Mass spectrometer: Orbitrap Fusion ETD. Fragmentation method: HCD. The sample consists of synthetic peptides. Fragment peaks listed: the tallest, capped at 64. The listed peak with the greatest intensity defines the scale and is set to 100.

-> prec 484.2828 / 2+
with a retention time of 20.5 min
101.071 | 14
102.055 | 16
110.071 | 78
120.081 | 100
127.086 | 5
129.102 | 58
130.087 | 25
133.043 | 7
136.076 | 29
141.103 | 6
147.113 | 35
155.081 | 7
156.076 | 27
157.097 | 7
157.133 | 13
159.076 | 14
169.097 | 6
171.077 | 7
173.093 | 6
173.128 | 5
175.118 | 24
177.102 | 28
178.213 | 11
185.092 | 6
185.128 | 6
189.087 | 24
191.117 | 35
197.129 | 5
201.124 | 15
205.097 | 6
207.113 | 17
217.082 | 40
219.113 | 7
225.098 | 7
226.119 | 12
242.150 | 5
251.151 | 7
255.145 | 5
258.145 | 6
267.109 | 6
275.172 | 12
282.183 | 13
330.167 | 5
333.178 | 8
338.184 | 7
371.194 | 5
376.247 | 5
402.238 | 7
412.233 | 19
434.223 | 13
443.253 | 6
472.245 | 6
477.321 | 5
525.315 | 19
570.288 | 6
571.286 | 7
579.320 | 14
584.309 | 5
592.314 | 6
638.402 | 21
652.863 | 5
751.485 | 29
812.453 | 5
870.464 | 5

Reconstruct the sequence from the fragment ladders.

A precursor at m/z 484.2828 with charge 2+ means a neutral mass of 966.551 Da.

y ladder, starting at 19.018 for water plus a proton, read from the C-terminus:
y1 147.113: +128.095 = K
y2 275.172: +128.059 = Q
y3 412.233: +137.061 = H
y4 525.315: +113.082 = L/I
y5 638.402: +113.087 = L/I
y6 751.485: +113.083 = L/I
From the final y ion to the full peptide (MH+): 216.07 = maybe D + T, or E + S; order not shown

Series: b; read from: N-terminus; start: a proton (1.007):
b2 217.082: +216.075 = maybe D + T, or E + S; order not shown
b3 330.167: +113.085 = L/I
b4 443.253: +113.086 = L/I

The steps fix [gap 216.075]LLLHQK, where a mass stands for residues that they leave open. I and L are not distinguished.

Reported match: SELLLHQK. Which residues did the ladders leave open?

SE weighs 216.075, for the gap of 216.075.
Whole peptide: calculated 966.550 Da, measured 966.551.

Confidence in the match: 0.99
Fragment matches: 101.071 is immonium Q; 102.055 is immonium E; 110.071 is immonium H; 129.102 is y1-H2O; 130.087 is y1-NH3; 147.113 is y1; 189.087 is a2; 217.082 is b2; 258.145 is y2-NH3; 275.172 is y2; 330.167 is b3; 376.247 is y6²⁺; 412.233 is y3; 443.253 is b4; 477.321 is internal-LLLH; 525.315 is y4; 638.402 is y5; 751.485 is y6